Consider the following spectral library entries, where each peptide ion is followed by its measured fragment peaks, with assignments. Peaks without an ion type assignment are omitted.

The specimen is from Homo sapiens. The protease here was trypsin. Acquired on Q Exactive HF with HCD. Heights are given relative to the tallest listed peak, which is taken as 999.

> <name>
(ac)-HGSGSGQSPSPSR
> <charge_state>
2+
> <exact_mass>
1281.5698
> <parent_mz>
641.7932
Peak m/z     Int.         annotation
======================================
152.082      624          a1
175.119      115          y1
180.077      999          b1
202.082      131          GSG internal
237.099      171          b2
324.129      88           b3
525.209      121          b6
543.289      203          y5
632.788      353          p-H2O++
815.397      145          y8
959.452      154          y10
1046.478     146          y11
1085.505     122          y12-H2O
1086.489     92           y12-NH3
1103.506     940          y12
Certainty: 0.85

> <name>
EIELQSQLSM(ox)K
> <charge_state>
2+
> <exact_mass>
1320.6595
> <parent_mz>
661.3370
Peak m/z     Int.         annotation
======================================
129.102      345          y1-H2O
130.086      168          y1-NH3
147.113      293          y1
215.139      999          a2
225.123      317          b2-H2O
243.134      415          b2
294.147      108          y2
317.182      69           y3-CH4SO
353.182      75           ELQ-H2O internal
354.165      273          b3-H2O
371.194      80           ELQ internal
372.177      205          b3
381.180      267          y3
494.264      125          y4
622.325      69           y5
645.356      219          y6-CH4SO
709.354      398          y6
773.415      127          y7-CH4SO
820.384      120          y7-NH3
837.411      265          y7
886.498      139          y8-CH4SO
950.498      173          y8
1015.540     165          y9-CH4SO
1079.539     163          y9
Certainty: 0.99

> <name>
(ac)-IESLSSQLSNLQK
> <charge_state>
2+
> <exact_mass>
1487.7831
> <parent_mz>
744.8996
Peak m/z     Int.         annotation
======================================
128.107      436          a1
129.102      116          y1-H2O
130.086      129          y1-NH3
147.113      240          y1
156.102      381          b1
173.128      150          SL-CO internal
189.087      45           ES-CO internal
199.071      421          ES-H2O internal
201.123      137          SL internal
202.082      47           SN internal
216.097      50           SQ internal
217.082      102          ES internal
228.134      39           NL internal
242.150      80           QL internal
257.161      81           y2-H2O
258.145      155          y2-NH3
275.171      163          y2
285.144      525          b2
288.155      60           SLS internal
303.130      54           SSQ internal
315.166      92           LSN internal
344.181      55           a3
354.166      999          b3-H2O
372.176      420          b3
388.255      145          y3
416.213      63           LSSQ internal
467.250      363          b4-H2O
485.264      142          b4
502.298      229          y4
554.284      55           b5-H2O
572.294      141          b5
589.330      411          y5
702.414      300          y6
813.446      77           y7-NH3
830.471      132          y7
900.475      87           b8
917.504      342          y8
986.521      70           y9-H2O
1004.536     937          y9
1117.622     146          y10
1204.651     149          y11
Certainty: 0.90